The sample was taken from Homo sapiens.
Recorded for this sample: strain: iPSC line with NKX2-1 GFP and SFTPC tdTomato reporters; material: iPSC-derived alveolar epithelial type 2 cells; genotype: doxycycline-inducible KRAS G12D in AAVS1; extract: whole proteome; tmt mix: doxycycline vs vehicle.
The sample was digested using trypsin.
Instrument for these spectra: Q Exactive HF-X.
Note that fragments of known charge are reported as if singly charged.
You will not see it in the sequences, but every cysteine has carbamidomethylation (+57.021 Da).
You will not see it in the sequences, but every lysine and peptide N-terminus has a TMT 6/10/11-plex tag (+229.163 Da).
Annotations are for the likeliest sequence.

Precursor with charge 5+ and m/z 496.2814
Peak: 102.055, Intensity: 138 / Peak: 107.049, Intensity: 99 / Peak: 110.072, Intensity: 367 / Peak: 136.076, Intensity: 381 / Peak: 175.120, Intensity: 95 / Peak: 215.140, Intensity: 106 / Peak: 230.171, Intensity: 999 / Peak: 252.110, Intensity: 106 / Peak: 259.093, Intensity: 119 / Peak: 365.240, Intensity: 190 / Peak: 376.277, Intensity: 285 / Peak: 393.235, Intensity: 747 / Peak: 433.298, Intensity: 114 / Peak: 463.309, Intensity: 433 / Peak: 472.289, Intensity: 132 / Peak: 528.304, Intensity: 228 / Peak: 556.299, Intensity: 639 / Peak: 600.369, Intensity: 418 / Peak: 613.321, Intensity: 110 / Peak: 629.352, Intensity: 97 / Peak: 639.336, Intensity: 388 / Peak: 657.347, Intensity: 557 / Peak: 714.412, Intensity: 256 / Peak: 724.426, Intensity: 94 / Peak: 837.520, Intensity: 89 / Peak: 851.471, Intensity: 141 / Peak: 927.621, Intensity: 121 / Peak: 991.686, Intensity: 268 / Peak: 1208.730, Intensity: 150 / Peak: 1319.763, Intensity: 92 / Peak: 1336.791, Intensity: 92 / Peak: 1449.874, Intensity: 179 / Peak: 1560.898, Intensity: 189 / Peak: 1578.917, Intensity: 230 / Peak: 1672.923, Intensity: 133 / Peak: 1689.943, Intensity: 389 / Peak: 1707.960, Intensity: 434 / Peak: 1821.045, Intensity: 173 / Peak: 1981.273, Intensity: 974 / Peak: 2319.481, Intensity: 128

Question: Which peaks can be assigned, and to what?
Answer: y_1 +K (376.28) | y_2 +S (463.31) | y_3 +H (600.37) | y_4 +N (714.41) | y_5 +H (851.47) | y_6 +K (1208.73) | y_7 +Q (1336.79) | y_8 +I (1449.87) | y_9 +E (1578.92) | y_10 +E (1707.96) | y_11 +L (1821.05) | b_1 +Y (393.24) | b_2 +Y (556.30) | b_3 +T (657.35) | y_7-NH3 (1319.76) | y_9-H2O (1560.90) | y_10-H2O (1689.94) | b_3-H2O (639.34) | a_1 (365.24) | a_2 (528.30) | a_3 (629.35) | int(TL) (215.14) | int(HN) (252.11) | int(EE) (259.09) | imm E (102.06) | imm H (110.07) | imm Y (136.08) | tag ion (230.17)

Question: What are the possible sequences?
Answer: YYTLEEIQKHNHSK (99%)

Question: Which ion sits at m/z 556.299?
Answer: It is b_2 at m/z 556.299: the first 2 residues (YY), charge 1+.

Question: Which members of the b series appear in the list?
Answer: b1, b2 and b3.

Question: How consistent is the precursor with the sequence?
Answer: The computed m/z is 496.2809; the error is therefore +0.9 ppm.

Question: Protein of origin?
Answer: Cytochrome b5 (CYB5A, P00167), residues 11 to 24.